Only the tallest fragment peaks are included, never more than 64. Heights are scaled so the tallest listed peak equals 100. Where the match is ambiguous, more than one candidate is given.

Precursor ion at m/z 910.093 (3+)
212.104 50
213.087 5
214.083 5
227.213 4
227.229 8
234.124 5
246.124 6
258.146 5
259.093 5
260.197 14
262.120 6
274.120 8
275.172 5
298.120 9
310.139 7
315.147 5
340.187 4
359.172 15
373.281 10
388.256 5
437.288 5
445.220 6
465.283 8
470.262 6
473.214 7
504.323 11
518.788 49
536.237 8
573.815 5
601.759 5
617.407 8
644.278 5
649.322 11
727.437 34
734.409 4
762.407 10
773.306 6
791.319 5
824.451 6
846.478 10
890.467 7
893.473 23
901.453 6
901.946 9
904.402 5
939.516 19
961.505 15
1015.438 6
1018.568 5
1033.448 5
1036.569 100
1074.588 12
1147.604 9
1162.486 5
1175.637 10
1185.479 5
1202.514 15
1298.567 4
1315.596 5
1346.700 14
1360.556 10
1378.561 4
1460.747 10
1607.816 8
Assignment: SSGAGTSGGELEEESWQPPDPELIQK
Match confidence: 0.90
Share of listed intensity explained: 51%
Backbone bonds with an ion: 10 of 25
Source protein: La ribonucleoprotein 6, translational regulator a (larp6a, Q6PHD4)
Organism: Danio rerio
Neutral mass: 2727.257 Da
Order taken from the database: S1-E10, E14-S15, W16-Q17, P19-D20, P21-L23, Q25-K26
Ions assigned: 213.087 -> int PD, 214.083 -> b3-H2O, 246.124 -> int SW-CO, 258.146 -> y2-NH3, 259.093 -> int EE, 274.120 -> int SW, 275.172 -> y2, 310.139 -> int PPD, 315.147 -> int WQ, 340.187 -> int PEL, 388.256 -> y3, 470.262 -> y8++, 518.788 -> y9++, 536.237 -> int PPDPE, 573.815 -> y10-H2O++, 649.322 -> int PPDPEL, 727.437 -> y6, 773.306 -> b10-H2O, 791.319 -> b10, 824.451 -> y7-H2O, 904.402 -> b11, 939.516 -> y8, 1015.438 -> b12-H2O, 1018.568 -> y9-H2O, 1033.448 -> b12, 1036.569 -> y9, 1147.604 -> y10-NH3, 1162.486 -> b13, 1360.556 -> b15-H2O, 1378.561 -> b15

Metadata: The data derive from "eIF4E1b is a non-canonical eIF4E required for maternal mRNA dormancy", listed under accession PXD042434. Sample species: Danio rerio. Cleaved with trypsin. Fragmentation used: HCD.